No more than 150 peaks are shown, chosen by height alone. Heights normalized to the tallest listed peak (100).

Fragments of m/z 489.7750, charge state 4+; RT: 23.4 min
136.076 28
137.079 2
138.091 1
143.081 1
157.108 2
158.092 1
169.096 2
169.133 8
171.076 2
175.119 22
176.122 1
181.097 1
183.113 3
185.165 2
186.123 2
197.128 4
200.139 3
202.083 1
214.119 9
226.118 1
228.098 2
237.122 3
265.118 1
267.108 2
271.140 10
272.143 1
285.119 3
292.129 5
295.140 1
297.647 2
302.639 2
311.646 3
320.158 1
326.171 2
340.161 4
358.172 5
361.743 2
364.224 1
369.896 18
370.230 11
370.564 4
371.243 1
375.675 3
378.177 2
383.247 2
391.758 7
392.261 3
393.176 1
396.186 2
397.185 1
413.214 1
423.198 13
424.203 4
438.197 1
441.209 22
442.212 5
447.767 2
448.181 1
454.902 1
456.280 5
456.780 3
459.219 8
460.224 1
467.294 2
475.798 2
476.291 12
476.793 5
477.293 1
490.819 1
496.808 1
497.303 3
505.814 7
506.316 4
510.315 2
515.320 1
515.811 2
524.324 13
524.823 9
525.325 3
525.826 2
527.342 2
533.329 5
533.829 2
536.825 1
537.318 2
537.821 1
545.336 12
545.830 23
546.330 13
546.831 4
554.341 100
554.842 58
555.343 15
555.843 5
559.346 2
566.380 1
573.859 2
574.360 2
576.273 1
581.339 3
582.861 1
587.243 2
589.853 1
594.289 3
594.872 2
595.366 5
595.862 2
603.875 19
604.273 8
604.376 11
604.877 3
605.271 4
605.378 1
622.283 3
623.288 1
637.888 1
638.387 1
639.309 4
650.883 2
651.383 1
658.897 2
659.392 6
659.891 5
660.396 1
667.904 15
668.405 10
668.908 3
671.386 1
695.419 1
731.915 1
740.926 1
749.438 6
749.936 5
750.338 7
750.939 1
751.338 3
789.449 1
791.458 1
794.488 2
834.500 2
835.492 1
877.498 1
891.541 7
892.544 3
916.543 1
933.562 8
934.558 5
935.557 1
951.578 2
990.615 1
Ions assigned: 175.119 -> y1 +R | 527.342 -> y4 +PVR | 391.758 -> y6++ +VR | 456.280 -> y7++ +E | 505.814 -> y8++ +V | 554.341 -> y9++ +P | 369.896 -> y9+++ | 603.875 -> y10++ +V | 667.904 -> y11++ +Q | 749.438 -> y12++ +Y | 214.119 -> b2 +[+57.0215]-VG | 271.140 -> b3 +G | 358.172 -> b4 +S | 459.219 -> b5 +T | 622.283 -> b6 +Y | 750.338 -> b7 +Q | 157.108 -> y1-H2O | 158.092 -> y1-NH3 | 510.315 -> y4-NH3 | 383.247 -> y6-NH3++ | 447.767 -> y7-NH3++ | 496.808 -> y8-H2O++ | 497.303 -> y8-NH3++ | 545.336 -> y9-H2O++ | 545.830 -> y9-NH3++ | 594.872 -> y10-H2O++ | 595.366 -> y10-NH3++ | 658.897 -> y11-H2O++ | 659.392 -> y11-NH3++ | 740.926 -> y12-NH3++ | 340.161 -> b4-H2O | 441.209 -> b5-H2O | 604.273 -> b6-H2O | 186.123 -> a2 | 594.289 -> a6 | 169.133 -> int(VP-CO) | 197.128 -> int(VP) | 202.083 -> int(GGS) | 237.122 -> int(TY-CO) | 265.118 -> int(TY) | 292.129 -> int(YQ) | 326.171 -> int(PVE) | 393.176 -> int(TYQ) | 581.339 -> int(PVEVR) | 136.076 -> Imm-Y | 137.079 -> Imm-Y isotope | 176.122 -> y1 isotope | 272.143 -> b3 isotope | 370.230 -> y9+++ isotope | 370.564 -> y9+++ 2nd isotope | 392.261 -> y6++ isotope | 442.212 -> b5-H2O isotope | 456.780 -> y7++ isotope | 460.224 -> b5 isotope | 506.316 -> y8++ isotope | 546.330 -> y9-NH3++ isotope | 546.831 -> y9-NH3++ 2nd isotope | 554.842 -> y9++ isotope | 555.343 -> y9++ 2nd isotope | 555.843 -> y9++ 3rd isotope | 604.376 -> y10++ isotope | 604.877 -> y10++ 2nd isotope | 605.271 -> b6-H2O isotope | 605.378 -> y10++ 3rd isotope | 623.288 -> b6 isotope | 659.891 -> y11-NH3++ isotope | 660.396 -> y11-NH3++ 2nd isotope | 668.405 -> y11++ isotope | 668.908 -> y11++ 2nd isotope | 749.936 -> y12++ isotope | 751.338 -> b7 isotope
What it could be:
#1 [+57.0215]-VGGSTYQVPVEVRPVRR 75%
#2 something else 25%

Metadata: The sample: method: data-dependent acquisition. Digestion was done with trypsin. The experiment used HCD for fragmentation.